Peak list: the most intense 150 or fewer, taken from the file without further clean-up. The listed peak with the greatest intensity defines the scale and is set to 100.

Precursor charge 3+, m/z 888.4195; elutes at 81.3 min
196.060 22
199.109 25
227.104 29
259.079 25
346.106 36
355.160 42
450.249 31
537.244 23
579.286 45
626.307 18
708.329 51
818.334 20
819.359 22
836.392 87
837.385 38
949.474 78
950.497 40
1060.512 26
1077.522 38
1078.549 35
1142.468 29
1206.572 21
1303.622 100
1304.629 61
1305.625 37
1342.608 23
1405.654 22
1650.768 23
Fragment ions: 450.249 = y3 +FQR; 579.286 = y4 +E; 708.329 = y5 +E; 836.392 = y6 +Q; 949.474 = y7 +I; 1077.522 = y8 +Q; 1206.572 = y9 +E; 1303.622 = y10 +P; 819.359 = y6-NH3; 1060.512 = y8-NH3; 259.079 = b2-H2O; 346.106 = b3-H2O; 1342.608 = b12-H2O; 1650.768 = b15-CH4SO; 199.109 = int(TP); 227.104 = int(PE); 355.160 = int(PEQ); 1304.629 = y10 13C; 1305.625 = y10 13C2
Candidate peptides:
1. EM[Oxidation]SLNDGHLFVTPEQIQEEFQR [0.90]
Chemical formula: C115H175N31O40S | Calculated mass: 2662.2333 Da | Intensity explained: 76% | Cleavages seen: 8 of 21 | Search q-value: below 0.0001 | Protein match: Threonine--tRNA ligase (thrS, Q04JD7) | Precursor neutral mass: 2662.237 Da | Residues the ladder does not order: E1-T12, F20-R22

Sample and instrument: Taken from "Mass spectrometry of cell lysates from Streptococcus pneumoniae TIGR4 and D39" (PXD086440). The study covers Streptococcus pneumoniae TIGR4 and Streptococcus pneumoniae D39. Recorded for this sample: strain: TIGR4; genotype: wild type; material: cell lysate; extract: size-exclusion fractions 4-5, >10 kDa, SDS-PAGE band. The proteins had been digested by trypsin. Which instrument? Q Exactive HF.